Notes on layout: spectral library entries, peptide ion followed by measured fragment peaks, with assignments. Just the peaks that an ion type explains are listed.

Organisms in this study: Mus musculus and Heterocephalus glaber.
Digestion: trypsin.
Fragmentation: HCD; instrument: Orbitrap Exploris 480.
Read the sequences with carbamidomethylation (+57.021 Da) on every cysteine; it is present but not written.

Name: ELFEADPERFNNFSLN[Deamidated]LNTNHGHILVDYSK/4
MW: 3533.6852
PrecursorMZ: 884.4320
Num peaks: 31
120.081 100 immonium F
136.076 10 immonium Y
147.112 17 y1
215.140 94 a2
225.122 12 b2-H2O
234.146 23 y2
243.134 36 b2
277.119 50 FE internal
348.155 12 FEA internal
372.193 25 b3-H2O
390.200 13 b3
397.209 45 y3
463.186 14 FEAD internal
512.237 30 y4
584.816 13 y10 2+
611.300 18 y5
724.385 30 y6
749.377 16 y13 2+
805.921 15 y14 2+
863.434 24 y15 2+
905.438 11 b15 2+
919.984 18 y16 2+
944.134 43 y24 3+
963.490 18 y17 2+
974.528 11 y8
982.495 16 y25 3+
1006.161 24 y26 3+
1031.546 21 y9
1049.185 21 y27 3+
1049.510 45 y27 3+ M+1
1098.214 16 y28 3+
Reliability: very strong